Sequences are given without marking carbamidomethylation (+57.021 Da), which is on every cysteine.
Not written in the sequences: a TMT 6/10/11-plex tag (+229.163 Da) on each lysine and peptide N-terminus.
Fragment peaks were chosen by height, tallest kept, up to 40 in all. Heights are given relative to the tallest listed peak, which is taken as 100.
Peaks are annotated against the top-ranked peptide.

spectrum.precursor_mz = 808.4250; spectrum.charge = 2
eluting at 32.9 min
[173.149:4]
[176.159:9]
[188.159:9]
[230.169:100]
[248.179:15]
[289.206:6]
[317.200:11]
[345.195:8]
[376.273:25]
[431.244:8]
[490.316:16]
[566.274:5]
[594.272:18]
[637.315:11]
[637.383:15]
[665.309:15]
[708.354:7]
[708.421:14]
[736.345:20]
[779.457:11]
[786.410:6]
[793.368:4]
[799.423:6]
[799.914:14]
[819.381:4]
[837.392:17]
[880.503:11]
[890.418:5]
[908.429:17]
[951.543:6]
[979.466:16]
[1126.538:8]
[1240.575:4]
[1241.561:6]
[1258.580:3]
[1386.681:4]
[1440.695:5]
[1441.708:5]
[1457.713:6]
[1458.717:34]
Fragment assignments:
  376.273 y(1) +K
  490.316 y(2) +N
  637.383 y(3) +F
  708.421 y(4) +A
  779.457 y(5) +A
  880.503 y(6) +T
  951.543 y(7) +A
  317.200 b(1) +S
  431.244 b(2) +N
  594.272 b(3) +M[Dioxidation]
  665.309 b(4) +A
  736.345 b(5) +A
  837.392 b(6) +T
  908.429 b(7) +A
  979.466 b(8) +A
  1126.538 b(9) +F
  1240.575 b(10) +N
  819.381 b(6)-18
  890.418 b(7)-18
  289.206 a(1)
  566.274 a(3)
  637.315 a(4)
  708.354 a(5)
  799.423 precursor-18^2
  799.914 precursor-17^2
  230.169 cleaved tag
Peptide: SNM[Dioxidation]AATAAFNK
How sure: 0.90
Mods: dioxidation on M3 | Matched intensity: 76% | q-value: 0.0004 | Precursor neutral mass: 1614.835 Da

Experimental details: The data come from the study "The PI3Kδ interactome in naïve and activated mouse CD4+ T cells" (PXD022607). The material is from Mus musculus. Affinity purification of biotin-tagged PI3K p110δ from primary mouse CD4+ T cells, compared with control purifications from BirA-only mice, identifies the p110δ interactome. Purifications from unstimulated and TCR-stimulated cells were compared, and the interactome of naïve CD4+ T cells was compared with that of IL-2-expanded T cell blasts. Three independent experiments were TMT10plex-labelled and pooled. Experimental condition: material: CD4+ T cell blasts; extract: streptavidin affinity purification; mixed: p110δ-AviTag vs control pull-down, unstimulated vs TCR-stimulated. Protein digestion was performed with trypsin. Which instrument and fragmentation? Q Exactive Plus and HCD.